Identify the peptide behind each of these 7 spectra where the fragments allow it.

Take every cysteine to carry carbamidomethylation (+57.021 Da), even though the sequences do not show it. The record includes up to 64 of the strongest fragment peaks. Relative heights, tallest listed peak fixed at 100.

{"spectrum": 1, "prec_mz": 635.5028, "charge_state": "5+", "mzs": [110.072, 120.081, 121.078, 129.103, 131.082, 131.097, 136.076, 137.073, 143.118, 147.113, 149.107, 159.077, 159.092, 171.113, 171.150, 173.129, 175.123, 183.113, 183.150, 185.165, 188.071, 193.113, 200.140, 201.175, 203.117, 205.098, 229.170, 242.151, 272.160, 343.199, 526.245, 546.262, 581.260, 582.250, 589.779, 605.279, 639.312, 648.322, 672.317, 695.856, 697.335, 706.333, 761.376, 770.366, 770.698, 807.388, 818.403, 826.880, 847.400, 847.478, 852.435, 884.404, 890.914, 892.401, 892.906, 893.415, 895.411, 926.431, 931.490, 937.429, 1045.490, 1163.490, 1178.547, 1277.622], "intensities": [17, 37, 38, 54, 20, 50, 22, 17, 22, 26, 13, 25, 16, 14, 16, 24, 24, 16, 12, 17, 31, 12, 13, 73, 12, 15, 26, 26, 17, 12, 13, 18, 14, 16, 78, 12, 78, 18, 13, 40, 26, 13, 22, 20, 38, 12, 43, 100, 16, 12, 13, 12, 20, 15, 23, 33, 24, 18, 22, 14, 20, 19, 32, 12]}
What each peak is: 147.113 = y1 +K, 761.376 = y7, 818.403 = y8 +G, 931.490 = y9 +L, 546.262 = y10^2 +C, 1178.547 = y11 +S, 589.779 = y11^2, 1277.622 = y12 +V, 639.312 = y12^2, 695.856 = y13^2 +L, 847.400 = y16^2 +GDM, 890.914 = y17^2 +S, 926.431 = y18^2 +A, 895.411 = y25^3, 159.077 = b2 +TG, 272.160 = b3 +L, 343.199 = b4 +A, 605.279 = b11^2, 697.335 = b13^2 +LA, 826.880 = b16^2 +SGD, 892.401 = b17^2 +M, 129.103 = y1-H2O, 200.140 = y2-H2O, 581.260 = y11-NH3^2, 131.082 = a2, 143.118 = internal GL-CO, 171.113 = internal GL, 242.151 = internal GLA, 110.072 = immonium H, 120.081 = immonium F, 892.906 = b17^2 13C, 893.415 = b17^2 13C2
Top hit: TGLAFPHTSHCLASGDMLVSCLGDKEGNAK
Confidence: 99%
Also possible: none found

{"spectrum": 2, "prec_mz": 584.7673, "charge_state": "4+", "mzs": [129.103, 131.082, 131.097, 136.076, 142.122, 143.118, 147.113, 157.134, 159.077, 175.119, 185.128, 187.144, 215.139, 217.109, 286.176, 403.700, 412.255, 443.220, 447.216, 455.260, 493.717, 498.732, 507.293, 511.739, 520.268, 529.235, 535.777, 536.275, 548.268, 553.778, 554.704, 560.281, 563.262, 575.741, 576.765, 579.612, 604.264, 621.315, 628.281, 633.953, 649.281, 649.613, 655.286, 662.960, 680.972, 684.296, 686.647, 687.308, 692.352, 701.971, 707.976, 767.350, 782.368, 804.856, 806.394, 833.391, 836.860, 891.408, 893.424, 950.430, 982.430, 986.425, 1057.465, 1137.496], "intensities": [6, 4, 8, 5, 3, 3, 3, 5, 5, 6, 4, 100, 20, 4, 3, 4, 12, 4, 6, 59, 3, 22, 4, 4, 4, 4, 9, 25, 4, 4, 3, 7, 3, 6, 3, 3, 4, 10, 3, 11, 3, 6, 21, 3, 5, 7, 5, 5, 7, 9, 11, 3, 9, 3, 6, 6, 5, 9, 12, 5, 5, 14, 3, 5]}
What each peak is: 175.119 = y1 +R, 520.268 = y4 +CGK, 621.315 = y5 +T, 692.352 = y6 +A, 806.394 = y7 +N, 403.700 = y7^2, 893.424 = y8 +S, 447.216 = y8^2, 511.739 = y9^2 +E, 1137.496 = y10 +D, 836.860 = y15^2, 982.430 = y18^2 +PGH, 655.286 = y18^3, 684.296 = y19^3 +S, 707.976 = y20^3 +A, 215.139 = b2 +TI, 286.176 = b3 +A, 804.856 = y15-CH4SO^2, 950.430 = y18-CH4SO^2, 187.144 = a2, 131.082 = internal AS-CO, 157.134 = internal IA-CO, 159.077 = internal AS, 185.128 = internal IA
Top hit: TIASPGHGIM[Oxidation]AM[Oxidation]DESNATCGKR
Confidence: 99%
Also possible: none found

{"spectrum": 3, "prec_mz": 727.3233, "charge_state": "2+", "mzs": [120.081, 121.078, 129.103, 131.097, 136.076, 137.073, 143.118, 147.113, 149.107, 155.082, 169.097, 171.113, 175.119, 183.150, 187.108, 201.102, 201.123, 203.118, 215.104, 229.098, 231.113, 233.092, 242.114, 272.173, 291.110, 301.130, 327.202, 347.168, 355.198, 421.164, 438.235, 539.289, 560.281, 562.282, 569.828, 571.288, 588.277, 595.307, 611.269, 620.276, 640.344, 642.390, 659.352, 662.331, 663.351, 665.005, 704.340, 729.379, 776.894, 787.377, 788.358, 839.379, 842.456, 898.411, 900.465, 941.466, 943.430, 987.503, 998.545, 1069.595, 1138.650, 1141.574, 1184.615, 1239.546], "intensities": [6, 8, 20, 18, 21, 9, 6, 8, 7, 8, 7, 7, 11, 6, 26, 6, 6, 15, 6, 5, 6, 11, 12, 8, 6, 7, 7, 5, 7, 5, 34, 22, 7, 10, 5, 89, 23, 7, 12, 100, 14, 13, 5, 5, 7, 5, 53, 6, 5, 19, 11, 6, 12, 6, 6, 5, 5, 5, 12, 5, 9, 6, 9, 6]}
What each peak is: 175.119 = y1 +R, 347.168 = y3 +GD, 704.340 = y6 +PM[Oxidation]L, 1239.546 = y11, 620.276 = y11^2, 215.104 = b2 +DV, 640.344 = y6-CH4SO, 787.377 = y7-H3PO4, 900.465 = y8-H3PO4, 987.503 = y9-H3PO4, 1141.574 = y11-H3PO4, 571.288 = y11-H3PO4^2, 588.277 = y11-CH4SO^2, 611.269 = y11-H2O^2, 187.108 = a2, 143.118 = internal LG-CO, 155.082 = internal PG, 171.113 = internal LG, 201.123 = internal SL, 242.114 = internal PGS, 355.198 = internal PGSL
Top hit: DVPGSLT[Phospho]PM[Oxidation]LGDR
Confidence: 95%
Also possible: none found

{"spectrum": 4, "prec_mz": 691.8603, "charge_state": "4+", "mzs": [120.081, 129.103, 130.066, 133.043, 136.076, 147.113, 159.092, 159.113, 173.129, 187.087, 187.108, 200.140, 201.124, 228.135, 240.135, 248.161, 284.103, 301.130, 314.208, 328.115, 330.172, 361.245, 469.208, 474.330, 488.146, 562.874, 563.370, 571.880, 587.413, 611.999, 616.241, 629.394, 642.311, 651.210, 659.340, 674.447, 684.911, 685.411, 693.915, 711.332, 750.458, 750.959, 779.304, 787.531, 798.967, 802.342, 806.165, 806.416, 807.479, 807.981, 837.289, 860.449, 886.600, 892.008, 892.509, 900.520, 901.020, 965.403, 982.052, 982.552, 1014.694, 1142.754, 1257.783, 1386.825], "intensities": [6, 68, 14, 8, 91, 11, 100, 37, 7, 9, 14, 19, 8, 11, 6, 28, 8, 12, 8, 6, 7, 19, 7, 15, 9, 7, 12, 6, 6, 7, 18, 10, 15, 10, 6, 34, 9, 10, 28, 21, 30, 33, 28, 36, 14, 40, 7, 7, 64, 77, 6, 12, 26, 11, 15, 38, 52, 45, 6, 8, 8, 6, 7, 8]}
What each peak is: 147.113 = y1 +K, 248.161 = y2 +T, 361.245 = y3 +L, 474.330 = y4 +L, 587.413 = y5 +I, 674.447 = y6 +S, 787.531 = y7 +I, 886.600 = y8 +V, 1014.694 = y9 +K, 1142.754 = y10 +Q, 571.880 = y10^2, 1257.783 = y11 +D, 629.394 = y11^2, 1386.825 = y12 +E, 693.915 = y12^2, 750.458 = y13^2 +I, 807.479 = y14^2 +N, 900.520 = y15^2 +W, 982.052 = y16^2 +Y, 187.108 = b2 +SV, 642.311 = b6, 802.342 = b7 +C, 965.403 = b8 +Y, 129.103 = y1-H2O, 562.874 = y10-H2O^2, 563.370 = y10-NH3^2, 684.911 = y12-H2O^2, 798.967 = y14-NH3^2, 892.008 = y15-NH3^2, 159.113 = a2, 173.129 = internal IS-CO, 200.140 = internal NI-CO, 201.124 = internal IS, 228.135 = internal NI, 301.130 = internal WN, 314.208 = internal ISI, 328.115 = internal PDD, 488.146 = internal PDDC, 651.210 = internal PDDCY, 837.289 = internal PDDCYW, 133.043 = immonium C(cam), 136.076 = immonium Y, 159.092 = immonium W, 685.411 = y12-H2O^2 13C, 750.959 = y13^2 13C, 807.981 = y14^2 13C, 892.509 = y15-NH3^2 13C, 901.020 = y15^2 13C, 982.552 = y16^2 13C
Top hit: SVKPDDCYWNIEDQKVISILLTK
Confidence: 99%
Also possible: none found

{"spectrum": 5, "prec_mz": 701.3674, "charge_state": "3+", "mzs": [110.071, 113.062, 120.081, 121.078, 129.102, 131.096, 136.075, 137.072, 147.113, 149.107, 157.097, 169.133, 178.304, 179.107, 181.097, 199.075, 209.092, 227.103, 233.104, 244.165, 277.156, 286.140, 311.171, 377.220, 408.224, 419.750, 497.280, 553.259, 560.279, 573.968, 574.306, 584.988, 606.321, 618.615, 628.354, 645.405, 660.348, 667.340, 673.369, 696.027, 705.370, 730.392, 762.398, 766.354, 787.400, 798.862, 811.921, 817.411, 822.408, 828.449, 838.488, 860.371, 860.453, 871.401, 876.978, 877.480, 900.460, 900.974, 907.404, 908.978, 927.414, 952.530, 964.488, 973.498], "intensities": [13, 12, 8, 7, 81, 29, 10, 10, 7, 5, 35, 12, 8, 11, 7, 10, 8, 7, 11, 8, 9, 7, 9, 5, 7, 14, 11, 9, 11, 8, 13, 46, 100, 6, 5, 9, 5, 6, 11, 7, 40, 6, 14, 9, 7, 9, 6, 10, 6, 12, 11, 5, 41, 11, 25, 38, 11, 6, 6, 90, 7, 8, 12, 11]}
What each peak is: 147.113 = y1 +K, 244.165 = y2 +P, 628.354 = y5 +NRN, 838.488 = y7 +PI, 419.750 = y7^2, 952.530 = y8 +N, 705.370 = y12^2, 762.398 = y13^2 +N, 811.921 = y14^2 +V, 860.453 = y15^2 +P, 908.978 = y16^2 +P, 606.321 = y16^3, 973.498 = y17^2 +E, 157.097 = b2 +GV, 286.140 = b3 +E, 497.280 = y4-NH3, 673.369 = y12-CH4SO^2, 730.392 = y13-CH4SO^2, 828.449 = y15-CH4SO^2, 876.978 = y16-CH4SO^2, 900.460 = y16-NH3^2, 964.488 = y17-H2O^2, 129.102 = a2, 209.092 = internal EP-H2O, 227.103 = internal EP, 311.171 = internal PVN, 408.224 = internal PPVN, 877.480 = y16-CH4SO^2 13C, 900.974 = y16-NH3^2 13C
Top hit: GVEPPVNPM[Oxidation]NVNPINRNPK
Confidence: 99%
Also possible: none found

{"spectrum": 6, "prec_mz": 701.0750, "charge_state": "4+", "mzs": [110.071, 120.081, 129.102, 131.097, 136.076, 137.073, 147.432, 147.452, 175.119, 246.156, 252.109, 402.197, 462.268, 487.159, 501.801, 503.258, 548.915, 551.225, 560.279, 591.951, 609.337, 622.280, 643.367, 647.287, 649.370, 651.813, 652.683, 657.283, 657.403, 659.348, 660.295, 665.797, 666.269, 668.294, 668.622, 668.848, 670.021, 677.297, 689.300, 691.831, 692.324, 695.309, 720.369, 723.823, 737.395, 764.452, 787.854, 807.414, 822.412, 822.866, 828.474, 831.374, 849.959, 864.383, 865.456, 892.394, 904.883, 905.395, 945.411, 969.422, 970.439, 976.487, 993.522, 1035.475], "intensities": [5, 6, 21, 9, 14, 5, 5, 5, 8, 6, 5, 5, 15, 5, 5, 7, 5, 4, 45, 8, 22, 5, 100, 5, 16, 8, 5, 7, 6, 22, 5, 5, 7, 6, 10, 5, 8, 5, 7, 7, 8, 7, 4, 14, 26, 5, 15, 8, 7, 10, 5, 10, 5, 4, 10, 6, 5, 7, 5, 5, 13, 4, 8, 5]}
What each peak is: no assignments
Top hit: no confident match

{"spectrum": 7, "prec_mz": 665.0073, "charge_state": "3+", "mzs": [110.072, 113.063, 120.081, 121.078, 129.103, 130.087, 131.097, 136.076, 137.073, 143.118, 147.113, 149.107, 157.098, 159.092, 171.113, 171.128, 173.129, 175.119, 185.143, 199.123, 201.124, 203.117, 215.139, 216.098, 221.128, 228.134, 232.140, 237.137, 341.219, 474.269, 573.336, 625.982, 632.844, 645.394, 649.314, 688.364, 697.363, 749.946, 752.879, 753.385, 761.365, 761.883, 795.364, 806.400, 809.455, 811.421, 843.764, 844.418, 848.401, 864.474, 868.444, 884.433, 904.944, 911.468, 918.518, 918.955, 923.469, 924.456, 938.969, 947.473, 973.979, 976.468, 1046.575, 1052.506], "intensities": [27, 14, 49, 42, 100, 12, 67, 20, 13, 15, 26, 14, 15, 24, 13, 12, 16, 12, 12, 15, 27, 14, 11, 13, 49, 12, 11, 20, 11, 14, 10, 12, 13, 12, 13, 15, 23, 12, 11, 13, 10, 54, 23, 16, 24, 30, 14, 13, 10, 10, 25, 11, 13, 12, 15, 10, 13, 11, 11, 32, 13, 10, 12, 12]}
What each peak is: 147.113 = y1 +K, 645.394 = y6, 918.518 = y8 +CI, 1046.575 = y9 +Q, 632.844 = y11^2 +AF, 697.363 = y12^2 +E, 761.883 = y13^2 +E, 811.421 = y14^2 +V, 868.444 = y15^2 +N, 918.955 = y16^2 +T, 157.098 = b2 +VG, 130.087 = y1-NH3, 688.364 = y12-H2O^2, 752.879 = y13-H2O^2, 753.385 = y13-NH3^2, 938.969 = y17-NH3^2, 129.103 = a2, 120.081 = immonium F
Top hit: VGTNVEEAFQCIAKDALK
Confidence: 99%
Also possible: none found

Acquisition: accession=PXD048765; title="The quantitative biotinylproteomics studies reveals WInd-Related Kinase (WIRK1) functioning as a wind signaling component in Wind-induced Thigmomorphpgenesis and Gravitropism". Taxon: Arabidopsis thaliana. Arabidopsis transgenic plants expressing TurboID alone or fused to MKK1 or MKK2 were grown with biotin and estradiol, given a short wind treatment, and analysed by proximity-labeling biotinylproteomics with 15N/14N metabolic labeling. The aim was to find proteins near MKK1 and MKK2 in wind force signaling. Instrument | Orbitrap Fusion Lumos.